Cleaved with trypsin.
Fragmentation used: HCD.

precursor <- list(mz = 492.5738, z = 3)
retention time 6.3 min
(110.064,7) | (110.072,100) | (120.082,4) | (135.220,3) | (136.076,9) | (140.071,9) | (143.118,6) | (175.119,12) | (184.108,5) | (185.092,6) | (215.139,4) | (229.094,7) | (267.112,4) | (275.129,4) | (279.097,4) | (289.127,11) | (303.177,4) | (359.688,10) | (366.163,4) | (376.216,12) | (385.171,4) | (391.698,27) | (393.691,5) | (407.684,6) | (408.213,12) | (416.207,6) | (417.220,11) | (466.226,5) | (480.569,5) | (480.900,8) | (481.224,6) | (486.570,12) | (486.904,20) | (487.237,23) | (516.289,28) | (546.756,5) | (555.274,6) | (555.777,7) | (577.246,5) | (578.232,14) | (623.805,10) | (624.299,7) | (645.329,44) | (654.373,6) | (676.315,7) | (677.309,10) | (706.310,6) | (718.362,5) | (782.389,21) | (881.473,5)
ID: QTHNNVHEVNQR (0.99)
Modifications: none | Precursor error: -2.0 ppm | Intensity explained: 68% | Cleavages seen: 8 of 11 | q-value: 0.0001 | Neutral mass: 1474.700 Da | Residues the ladder does not order: Q1-T2, N4-V6
Interpreted peaks:
  110.072 imm H
  175.119 y1
  229.094 internal-NN
  289.127 b5-H2O++
  303.177 y2
  391.698 y6++
  407.684 b7-NH3++
  416.207 y10+++
  417.220 y3
  486.570 prec-H2O+++
  486.904 prec-NH3+++
  487.237 prec-NH3+++ M+1
  516.289 y4
  555.274 y9++
  555.777 y9++ M+1
  577.246 b5-H2O
  578.232 b5-NH3
  623.805 y10++
  645.329 y5
  676.315 b6-H2O
  782.389 y6